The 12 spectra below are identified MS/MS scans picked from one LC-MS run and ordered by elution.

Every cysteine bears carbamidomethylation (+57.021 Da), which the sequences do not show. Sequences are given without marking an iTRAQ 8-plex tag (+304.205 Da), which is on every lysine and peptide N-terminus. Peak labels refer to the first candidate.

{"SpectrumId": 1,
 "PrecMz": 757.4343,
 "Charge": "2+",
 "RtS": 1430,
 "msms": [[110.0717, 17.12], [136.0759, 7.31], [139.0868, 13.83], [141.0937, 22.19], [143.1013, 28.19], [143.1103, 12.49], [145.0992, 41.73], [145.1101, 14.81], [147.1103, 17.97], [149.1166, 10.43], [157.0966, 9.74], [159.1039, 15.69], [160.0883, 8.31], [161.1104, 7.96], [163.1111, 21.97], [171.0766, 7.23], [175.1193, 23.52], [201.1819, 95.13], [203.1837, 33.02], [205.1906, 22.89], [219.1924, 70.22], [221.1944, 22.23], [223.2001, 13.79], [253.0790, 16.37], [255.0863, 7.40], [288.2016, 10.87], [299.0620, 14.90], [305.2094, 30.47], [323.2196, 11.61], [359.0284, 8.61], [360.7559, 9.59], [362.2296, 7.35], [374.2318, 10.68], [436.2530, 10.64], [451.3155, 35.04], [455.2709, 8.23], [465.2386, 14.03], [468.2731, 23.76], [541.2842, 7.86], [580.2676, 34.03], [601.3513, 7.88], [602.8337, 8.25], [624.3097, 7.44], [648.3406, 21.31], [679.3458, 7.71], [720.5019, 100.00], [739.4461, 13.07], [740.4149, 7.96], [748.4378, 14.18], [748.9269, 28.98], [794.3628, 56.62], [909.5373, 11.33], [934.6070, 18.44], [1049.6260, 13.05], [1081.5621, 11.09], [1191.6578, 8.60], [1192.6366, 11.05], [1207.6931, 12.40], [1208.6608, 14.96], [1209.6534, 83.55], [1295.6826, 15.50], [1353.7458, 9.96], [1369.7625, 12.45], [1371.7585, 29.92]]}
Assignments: 451.3155 is y_1; 720.5019 is y_3; 934.6070 is y_5; 1049.6260 is y_6; 465.2386 is b_1; 580.2676 is b_2; 679.3458 is b_3; 794.3628 is b_4; 748.4378 is precursor-H2O++; 748.9269 is precursor-NH3++; 305.2094 is tag ion
What it could be:
- CDVDIRK	0.95

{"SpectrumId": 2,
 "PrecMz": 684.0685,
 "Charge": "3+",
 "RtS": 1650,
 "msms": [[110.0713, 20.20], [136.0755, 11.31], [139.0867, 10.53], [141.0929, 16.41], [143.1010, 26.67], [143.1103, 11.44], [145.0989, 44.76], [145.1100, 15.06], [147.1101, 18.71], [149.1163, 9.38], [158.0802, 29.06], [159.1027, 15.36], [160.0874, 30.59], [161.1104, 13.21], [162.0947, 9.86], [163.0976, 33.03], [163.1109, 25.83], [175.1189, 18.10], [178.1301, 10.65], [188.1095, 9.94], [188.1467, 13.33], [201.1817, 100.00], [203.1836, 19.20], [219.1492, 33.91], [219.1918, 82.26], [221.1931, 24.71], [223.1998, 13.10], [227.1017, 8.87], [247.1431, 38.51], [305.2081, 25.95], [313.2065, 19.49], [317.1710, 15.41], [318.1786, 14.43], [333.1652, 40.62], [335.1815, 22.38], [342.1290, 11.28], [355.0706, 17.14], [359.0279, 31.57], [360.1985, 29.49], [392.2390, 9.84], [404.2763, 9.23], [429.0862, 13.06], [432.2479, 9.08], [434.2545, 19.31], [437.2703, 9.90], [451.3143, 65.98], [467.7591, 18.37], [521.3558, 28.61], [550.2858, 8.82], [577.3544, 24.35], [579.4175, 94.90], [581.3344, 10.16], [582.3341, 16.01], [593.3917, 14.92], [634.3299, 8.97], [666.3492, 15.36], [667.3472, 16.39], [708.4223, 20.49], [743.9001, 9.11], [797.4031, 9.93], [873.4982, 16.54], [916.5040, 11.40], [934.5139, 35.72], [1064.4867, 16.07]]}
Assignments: 451.3143 is y_1; 434.2545 is b_1; 634.3299 is b_3; 797.4031 is b_4; 743.9001 is b_7++; 136.0755 is Y immonium
What it could be:
- EEAYKEQIK	0.90

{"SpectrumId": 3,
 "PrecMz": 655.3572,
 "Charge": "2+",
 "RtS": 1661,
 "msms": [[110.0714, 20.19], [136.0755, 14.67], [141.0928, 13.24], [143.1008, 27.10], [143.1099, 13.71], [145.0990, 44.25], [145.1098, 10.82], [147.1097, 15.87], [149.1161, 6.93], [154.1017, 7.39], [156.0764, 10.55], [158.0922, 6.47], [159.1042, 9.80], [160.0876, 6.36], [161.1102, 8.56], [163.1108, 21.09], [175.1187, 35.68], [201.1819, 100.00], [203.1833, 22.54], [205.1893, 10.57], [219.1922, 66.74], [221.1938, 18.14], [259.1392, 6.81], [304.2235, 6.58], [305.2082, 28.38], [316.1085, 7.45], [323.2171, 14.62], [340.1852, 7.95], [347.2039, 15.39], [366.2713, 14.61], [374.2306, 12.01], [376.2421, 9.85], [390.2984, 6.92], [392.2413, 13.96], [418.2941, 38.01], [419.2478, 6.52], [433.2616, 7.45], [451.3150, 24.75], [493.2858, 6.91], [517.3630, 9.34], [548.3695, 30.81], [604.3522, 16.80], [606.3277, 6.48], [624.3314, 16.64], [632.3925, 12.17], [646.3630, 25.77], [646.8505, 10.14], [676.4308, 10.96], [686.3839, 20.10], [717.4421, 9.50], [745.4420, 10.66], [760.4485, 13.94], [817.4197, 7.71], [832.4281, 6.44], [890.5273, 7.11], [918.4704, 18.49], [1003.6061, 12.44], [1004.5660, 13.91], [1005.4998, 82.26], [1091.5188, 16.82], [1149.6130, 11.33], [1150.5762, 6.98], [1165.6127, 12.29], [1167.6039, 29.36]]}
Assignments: 175.1187 is y_1; 347.2039 is y_3; 686.3839 is y_6; 817.4197 is y_7; 918.4704 is y_8; 392.2413 is b_1; 493.2858 is b_2; 624.3314 is b_3; 158.0922 is y_1-NH3; 259.1392 is y_2-NH3; 606.3277 is b_3-H2O; 646.3630 is precursor-H2O++; 646.8505 is precursor-NH3++
What it could be:
- STMPLEATR	0.99
Likely also present: LVDGAPK [z=2] - 451.3150 is y_1; 517.3630 is b_2; 548.3695 is y_2; 632.3925 is b_3; 676.4308 is y_4; 760.4485 is b_5; 890.5273 is y_6

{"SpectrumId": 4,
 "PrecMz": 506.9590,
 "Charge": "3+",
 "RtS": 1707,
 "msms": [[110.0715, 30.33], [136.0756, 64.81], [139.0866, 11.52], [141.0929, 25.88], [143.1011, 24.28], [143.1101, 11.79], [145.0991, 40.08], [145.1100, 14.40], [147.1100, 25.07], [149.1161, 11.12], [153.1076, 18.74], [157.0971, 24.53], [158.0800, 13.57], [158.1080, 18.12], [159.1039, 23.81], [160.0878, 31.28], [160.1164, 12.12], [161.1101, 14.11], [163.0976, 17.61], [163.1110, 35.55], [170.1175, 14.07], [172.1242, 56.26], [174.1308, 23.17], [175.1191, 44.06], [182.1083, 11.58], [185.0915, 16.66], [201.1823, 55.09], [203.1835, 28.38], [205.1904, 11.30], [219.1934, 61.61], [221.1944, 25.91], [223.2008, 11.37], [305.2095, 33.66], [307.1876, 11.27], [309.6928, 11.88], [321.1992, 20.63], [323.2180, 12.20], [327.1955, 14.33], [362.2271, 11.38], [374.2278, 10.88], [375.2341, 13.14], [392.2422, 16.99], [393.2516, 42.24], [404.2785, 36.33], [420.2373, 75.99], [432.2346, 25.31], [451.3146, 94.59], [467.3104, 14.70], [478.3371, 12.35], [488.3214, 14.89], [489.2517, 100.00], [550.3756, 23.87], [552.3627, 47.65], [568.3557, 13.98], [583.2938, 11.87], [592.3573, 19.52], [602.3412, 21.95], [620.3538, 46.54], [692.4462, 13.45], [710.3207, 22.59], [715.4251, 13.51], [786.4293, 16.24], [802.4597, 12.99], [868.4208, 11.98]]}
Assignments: 451.3146 is y_1; 552.3627 is y_2; 715.4251 is y_3; 802.4597 is y_4; 420.2373 is b_1; 620.3538 is b_3; 602.3412 is b_3-H2O; 786.4293 is b_5-H2O; 392.2422 is a_1; 592.3573 is a_3; 136.0756 is Y immonium; 305.2095 is tag ion
What it could be:
- DSLPSYTK	0.99

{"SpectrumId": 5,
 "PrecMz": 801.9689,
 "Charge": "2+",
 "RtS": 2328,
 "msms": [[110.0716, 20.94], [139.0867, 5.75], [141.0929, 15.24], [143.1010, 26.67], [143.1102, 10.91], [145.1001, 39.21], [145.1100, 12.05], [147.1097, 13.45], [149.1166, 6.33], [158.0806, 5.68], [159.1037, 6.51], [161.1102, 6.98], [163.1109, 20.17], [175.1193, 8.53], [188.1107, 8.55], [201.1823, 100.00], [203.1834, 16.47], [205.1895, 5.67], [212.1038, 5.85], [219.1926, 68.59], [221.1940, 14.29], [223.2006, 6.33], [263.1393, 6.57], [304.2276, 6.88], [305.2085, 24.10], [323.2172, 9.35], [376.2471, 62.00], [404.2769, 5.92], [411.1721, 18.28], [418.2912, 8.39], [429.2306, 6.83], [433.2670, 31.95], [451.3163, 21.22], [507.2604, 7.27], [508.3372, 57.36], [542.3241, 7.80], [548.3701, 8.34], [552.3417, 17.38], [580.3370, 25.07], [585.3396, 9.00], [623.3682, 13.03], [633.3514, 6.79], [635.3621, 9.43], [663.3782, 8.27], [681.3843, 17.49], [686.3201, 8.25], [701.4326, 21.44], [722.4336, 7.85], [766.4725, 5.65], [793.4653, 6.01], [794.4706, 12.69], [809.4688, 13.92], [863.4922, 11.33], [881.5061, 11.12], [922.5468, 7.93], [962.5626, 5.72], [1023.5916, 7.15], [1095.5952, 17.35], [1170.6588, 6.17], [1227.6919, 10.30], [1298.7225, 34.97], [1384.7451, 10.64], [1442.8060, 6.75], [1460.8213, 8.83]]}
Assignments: 451.3163 is y_1; 508.3372 is y_2; 623.3682 is y_3; 722.4336 is y_4; 809.4688 is y_5; 922.5468 is y_6; 1023.5916 is y_7; 1170.6588 is y_8; 1227.6919 is y_9; 376.2471 is b_1; 433.2670 is b_2; 580.3370 is b_3; 681.3843 is b_4; 794.4706 is b_5; 881.5061 is b_6; 1095.5952 is b_8; 663.3782 is b_4-H2O; 863.4922 is b_6-H2O; 962.5626 is b_7-H2O; 552.3417 is a_3; 766.4725 is a_5; 793.4653 is precursor-NH3++
What it could be:
- AGFTLSVDGK	0.99

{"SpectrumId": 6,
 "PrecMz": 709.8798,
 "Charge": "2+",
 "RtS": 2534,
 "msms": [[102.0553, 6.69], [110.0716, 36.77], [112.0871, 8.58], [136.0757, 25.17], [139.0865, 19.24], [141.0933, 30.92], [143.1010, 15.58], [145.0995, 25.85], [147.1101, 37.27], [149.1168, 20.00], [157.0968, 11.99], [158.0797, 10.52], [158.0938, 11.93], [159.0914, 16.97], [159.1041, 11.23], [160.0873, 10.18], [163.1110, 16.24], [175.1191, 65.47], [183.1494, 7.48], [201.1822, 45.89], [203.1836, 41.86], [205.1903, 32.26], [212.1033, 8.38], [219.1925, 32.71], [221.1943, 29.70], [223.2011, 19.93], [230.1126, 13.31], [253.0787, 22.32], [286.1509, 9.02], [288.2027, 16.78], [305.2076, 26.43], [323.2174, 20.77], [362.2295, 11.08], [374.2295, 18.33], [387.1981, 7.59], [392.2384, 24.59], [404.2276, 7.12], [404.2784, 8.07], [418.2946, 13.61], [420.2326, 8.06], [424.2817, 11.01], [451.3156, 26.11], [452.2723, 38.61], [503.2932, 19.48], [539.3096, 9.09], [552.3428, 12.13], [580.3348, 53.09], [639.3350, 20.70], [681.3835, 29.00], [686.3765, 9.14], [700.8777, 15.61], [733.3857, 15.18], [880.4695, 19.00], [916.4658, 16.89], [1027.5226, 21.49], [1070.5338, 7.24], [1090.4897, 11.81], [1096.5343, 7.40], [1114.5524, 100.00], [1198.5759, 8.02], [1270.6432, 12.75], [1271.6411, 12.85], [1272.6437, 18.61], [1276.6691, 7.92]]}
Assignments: 175.1191 is y_1; 404.2276 is y_3; 503.2932 is y_4; 733.3857 is y_6; 880.4695 is y_7; 1027.5226 is y_8; 392.2384 is b_1; 539.3096 is b_2; 686.3765 is b_3; 916.4658 is b_5; 158.0938 is y_1-NH3; 286.1509 is y_2-NH3; 387.1981 is y_3-NH3; 700.8777 is precursor-H2O++; 102.0553 is E immonium; 112.0871 is R-NH3 immonium
What it could be:
- SFFTEVTQR	0.99

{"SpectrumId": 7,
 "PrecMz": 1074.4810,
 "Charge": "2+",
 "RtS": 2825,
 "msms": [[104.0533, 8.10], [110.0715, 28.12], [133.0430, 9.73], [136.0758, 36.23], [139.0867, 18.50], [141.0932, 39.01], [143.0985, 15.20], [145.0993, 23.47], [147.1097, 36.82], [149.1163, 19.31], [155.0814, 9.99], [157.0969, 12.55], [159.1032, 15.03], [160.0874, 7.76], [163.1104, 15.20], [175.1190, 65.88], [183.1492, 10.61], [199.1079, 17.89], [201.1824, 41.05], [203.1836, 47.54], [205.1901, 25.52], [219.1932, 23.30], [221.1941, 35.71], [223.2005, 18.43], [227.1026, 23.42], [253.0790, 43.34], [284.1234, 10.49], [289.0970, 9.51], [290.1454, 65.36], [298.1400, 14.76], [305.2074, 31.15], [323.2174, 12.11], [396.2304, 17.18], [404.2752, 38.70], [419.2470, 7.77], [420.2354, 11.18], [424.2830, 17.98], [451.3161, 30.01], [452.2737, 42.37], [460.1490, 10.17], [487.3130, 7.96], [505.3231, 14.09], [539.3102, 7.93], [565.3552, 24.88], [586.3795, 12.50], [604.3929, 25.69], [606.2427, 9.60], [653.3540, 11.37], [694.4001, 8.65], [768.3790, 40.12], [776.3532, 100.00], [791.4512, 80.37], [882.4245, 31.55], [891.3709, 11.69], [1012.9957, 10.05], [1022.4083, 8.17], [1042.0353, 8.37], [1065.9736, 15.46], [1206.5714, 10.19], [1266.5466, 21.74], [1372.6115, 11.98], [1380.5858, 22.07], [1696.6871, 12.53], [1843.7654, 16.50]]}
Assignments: 175.1190 is y_1; 290.1454 is y_2; 606.2427 is y_5; 776.3532 is y_7; 891.3709 is y_8; 1022.4083 is y_9; 1266.5466 is y_11; 1380.5858 is y_12; 1696.6871 is y_15; 452.2737 is b_1; 539.3102 is b_2; 653.3540 is b_3; 768.3790 is b_4; 882.4245 is b_5; 1372.6115 is b_9; 424.2830 is a_1; 1065.9736 is precursor-NH3++; 104.0533 is M immonium
What it could be:
- FSNDNPFMDGINSDDR	0.99

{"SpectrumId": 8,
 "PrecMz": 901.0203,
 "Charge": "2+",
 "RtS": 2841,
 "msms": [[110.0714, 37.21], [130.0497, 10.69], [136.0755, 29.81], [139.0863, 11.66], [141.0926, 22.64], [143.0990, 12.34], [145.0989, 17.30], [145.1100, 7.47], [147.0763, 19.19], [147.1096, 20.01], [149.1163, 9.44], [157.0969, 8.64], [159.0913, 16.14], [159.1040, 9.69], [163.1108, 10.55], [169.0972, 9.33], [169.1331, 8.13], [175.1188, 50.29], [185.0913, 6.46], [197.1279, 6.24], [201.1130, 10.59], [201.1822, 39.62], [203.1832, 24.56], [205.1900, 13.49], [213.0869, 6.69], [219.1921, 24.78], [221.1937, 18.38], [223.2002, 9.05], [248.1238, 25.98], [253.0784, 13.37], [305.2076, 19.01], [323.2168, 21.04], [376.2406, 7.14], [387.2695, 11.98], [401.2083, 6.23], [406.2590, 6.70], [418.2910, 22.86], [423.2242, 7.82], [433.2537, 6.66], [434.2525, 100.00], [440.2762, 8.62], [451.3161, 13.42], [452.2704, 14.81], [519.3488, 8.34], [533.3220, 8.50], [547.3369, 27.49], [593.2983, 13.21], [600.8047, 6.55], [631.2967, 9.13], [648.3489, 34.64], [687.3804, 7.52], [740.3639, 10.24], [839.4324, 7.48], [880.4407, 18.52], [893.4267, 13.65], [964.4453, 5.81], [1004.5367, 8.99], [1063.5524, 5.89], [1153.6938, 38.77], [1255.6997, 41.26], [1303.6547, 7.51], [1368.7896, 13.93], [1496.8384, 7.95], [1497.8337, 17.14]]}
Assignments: 175.1188 is y_1; 1153.6938 is y_11; 434.2525 is b_1; 533.3220 is b_2; 648.3489 is b_3; 406.2590 is a_1
What it could be:
- EVDPLVSVVSTPVR	0.90

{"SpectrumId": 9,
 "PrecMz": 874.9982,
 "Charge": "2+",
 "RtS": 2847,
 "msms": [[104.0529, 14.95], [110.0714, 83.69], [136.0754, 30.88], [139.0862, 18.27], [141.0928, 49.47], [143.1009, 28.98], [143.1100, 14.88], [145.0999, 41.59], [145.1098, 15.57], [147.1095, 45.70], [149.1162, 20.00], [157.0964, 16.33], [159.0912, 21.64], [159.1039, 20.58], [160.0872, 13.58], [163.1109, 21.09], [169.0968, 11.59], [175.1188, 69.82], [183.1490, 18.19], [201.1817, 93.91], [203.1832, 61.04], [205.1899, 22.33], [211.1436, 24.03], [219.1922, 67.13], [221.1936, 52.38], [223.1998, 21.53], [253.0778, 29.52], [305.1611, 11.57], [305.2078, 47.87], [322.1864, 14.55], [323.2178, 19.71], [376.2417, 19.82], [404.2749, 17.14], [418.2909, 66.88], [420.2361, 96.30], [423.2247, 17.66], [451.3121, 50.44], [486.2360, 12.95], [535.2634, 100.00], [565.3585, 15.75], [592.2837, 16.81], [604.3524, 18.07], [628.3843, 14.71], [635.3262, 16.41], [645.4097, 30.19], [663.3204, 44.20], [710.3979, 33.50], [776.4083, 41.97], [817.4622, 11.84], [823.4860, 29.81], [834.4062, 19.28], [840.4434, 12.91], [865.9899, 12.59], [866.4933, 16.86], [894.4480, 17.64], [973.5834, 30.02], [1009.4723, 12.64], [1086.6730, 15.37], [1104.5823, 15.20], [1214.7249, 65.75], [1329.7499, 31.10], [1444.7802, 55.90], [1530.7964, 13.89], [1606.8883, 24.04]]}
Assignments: 175.1188 is y_1; 322.1864 is y_2; 645.4097 is y_5; 973.5834 is y_8; 1086.6730 is y_9; 1214.7249 is y_11; 1329.7499 is y_12; 420.2361 is b_1; 535.2634 is b_2; 592.2837 is b_3; 663.3204 is b_4; 776.4083 is b_5; 1104.5823 is b_8; 305.1611 is y_2-NH3; 628.3843 is y_5-NH3; 635.3262 is a_4; 865.9899 is precursor-H2O++; 866.4933 is precursor-H2O++ M+1
What it could be:
- DDGAIVTQPLIFR	0.99

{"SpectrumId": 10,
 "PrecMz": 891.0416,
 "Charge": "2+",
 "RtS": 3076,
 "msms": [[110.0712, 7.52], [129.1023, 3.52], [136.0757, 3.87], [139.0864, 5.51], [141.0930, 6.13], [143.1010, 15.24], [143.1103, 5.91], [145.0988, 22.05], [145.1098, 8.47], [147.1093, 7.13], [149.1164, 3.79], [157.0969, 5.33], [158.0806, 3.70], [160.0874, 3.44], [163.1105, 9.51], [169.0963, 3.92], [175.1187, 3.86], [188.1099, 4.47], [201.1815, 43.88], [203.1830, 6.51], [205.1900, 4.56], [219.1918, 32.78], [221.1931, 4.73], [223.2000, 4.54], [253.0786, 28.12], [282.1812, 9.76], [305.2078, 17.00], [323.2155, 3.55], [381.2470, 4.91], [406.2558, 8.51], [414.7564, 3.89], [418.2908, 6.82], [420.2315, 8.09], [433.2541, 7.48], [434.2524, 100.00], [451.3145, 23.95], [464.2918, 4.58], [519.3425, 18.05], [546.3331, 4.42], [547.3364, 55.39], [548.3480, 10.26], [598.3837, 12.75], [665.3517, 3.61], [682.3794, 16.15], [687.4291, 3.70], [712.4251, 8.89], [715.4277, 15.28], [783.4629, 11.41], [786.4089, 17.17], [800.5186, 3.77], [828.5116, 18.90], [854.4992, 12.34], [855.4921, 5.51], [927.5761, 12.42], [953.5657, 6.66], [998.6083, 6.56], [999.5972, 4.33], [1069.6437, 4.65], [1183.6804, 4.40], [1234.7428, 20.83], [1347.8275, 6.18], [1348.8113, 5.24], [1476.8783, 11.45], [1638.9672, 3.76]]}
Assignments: 451.3145 is y_1; 598.3837 is y_2; 712.4251 is y_3; 783.4629 is y_4; 854.4992 is y_5; 953.5657 is y_6; 1234.7428 is y_9; 1347.8275 is y_10; 434.2524 is b_1; 547.3364 is b_2; 715.4277 is b_4; 828.5116 is b_5; 927.5761 is b_6; 998.6083 is b_7; 1069.6437 is b_8; 1183.6804 is b_9; 406.2558 is a_1; 519.3425 is a_2; 687.4291 is a_4; 800.5186 is a_5; 169.0963 is int. PA; 282.1812 is int. LPA; 381.2470 is int. PALV
What it could be:
- ELPALVAANFK	0.99

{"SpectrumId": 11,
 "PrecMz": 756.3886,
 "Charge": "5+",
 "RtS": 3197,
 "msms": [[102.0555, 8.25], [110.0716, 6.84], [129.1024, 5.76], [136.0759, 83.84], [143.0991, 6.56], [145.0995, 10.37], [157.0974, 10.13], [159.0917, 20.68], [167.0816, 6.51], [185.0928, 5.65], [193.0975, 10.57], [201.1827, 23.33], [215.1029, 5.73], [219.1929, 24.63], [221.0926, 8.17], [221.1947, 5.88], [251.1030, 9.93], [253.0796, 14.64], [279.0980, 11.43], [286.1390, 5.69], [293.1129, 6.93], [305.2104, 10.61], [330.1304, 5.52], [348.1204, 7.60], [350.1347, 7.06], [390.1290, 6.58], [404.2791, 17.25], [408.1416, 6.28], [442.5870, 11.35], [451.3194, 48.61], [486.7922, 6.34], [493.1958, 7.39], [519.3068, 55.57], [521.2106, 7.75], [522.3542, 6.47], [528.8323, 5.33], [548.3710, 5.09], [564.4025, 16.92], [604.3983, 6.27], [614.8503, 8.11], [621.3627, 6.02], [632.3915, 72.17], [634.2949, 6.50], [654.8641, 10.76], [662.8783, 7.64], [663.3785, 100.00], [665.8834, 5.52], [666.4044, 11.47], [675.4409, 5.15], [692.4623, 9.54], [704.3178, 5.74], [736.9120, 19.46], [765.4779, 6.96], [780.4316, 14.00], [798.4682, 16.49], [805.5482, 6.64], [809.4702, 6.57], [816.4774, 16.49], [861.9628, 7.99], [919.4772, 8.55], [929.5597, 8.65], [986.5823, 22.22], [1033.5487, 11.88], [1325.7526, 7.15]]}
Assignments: 451.3194 is y_1; 564.4025 is y_2; 692.4623 is y_3; 805.5482 is y_4; 528.8323 is y_6++; 614.8503 is y_8++; 1325.7526 is y_9; 663.3785 is y_9++; 442.5870 is y_9+++; 736.9120 is y_10++; 780.4316 is y_11++; 861.9628 is y_12++; 919.4772 is y_13++; 404.2791 is b_1; 519.3068 is b_2; 632.3915 is b_3; 816.4774 is b_5; 929.5597 is b_6; 986.5823 is b_7; 675.4409 is y_3-NH3; 654.8641 is y_9-NH3++; 798.4682 is b_5-H2O; 604.3983 is a_3; 129.1024 is int. GV-CO; 157.0974 is int. GV; 167.0816 is int. PS-H2O; 185.0928 is int. PS; 193.0975 is int. GY-CO; 215.1029 is int. DV; 221.0926 is int. GY; 251.1030 is int. YS; 279.0980 is int. YD; 286.1390 is int. EGV; 293.1129 is int. YE; 330.1304 is int. DVD; 350.1347 is int. GYE; 390.1290 is int. EYD-H2O; 408.1416 is int. EYD; 493.1958 is int. YDVD; 521.2106 is int. PGDNH; 634.2949 is int. PGDNHL; 102.0555 is E immonium; 110.0716 is H immonium; 136.0759 is Y immonium; 305.2104 is tag ion
What it could be:
- VDIPSIGYEGVEYDVDYSFPGDNHLQIK	0.99

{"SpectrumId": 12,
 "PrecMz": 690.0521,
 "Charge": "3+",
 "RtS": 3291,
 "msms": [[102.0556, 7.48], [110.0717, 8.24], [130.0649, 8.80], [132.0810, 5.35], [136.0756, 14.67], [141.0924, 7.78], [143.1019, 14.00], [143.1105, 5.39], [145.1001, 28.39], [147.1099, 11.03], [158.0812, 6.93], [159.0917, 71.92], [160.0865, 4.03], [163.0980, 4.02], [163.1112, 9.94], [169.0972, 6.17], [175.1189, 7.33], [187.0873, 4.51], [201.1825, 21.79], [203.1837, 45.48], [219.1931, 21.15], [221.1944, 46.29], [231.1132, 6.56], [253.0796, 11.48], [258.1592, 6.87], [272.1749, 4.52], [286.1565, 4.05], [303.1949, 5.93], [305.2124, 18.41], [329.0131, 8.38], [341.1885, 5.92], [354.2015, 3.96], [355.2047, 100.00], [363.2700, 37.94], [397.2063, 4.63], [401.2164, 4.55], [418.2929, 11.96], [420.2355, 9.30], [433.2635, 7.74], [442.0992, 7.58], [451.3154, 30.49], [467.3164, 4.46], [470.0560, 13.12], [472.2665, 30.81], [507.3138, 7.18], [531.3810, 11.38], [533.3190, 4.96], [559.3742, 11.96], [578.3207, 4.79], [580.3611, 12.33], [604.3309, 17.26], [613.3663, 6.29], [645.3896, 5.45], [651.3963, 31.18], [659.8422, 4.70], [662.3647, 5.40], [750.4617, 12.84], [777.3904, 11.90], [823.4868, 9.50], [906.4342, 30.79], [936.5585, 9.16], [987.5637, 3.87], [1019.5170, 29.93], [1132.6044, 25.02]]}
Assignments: 451.3154 is y_1; 580.3611 is y_2; 651.3963 is y_3; 750.4617 is y_4; 936.5585 is y_5; 420.2355 is b_1; 533.3190 is b_2; 662.3647 is b_3; 777.3904 is b_4; 906.4342 is b_5; 1019.5170 is b_6; 1132.6044 is b_7; 102.0556 is E immonium; 159.0917 is W immonium; 305.2124 is tag ion
What it could be:
- DIEDELLWVAEK	0.99

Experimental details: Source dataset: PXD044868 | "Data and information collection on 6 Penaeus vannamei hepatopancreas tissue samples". Sample source (organism): Penaeus vannamei. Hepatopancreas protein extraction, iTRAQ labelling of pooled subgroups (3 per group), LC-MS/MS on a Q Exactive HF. The enzyme used for digestion was trypsin. What were the spectra measured on? Q Exactive HF.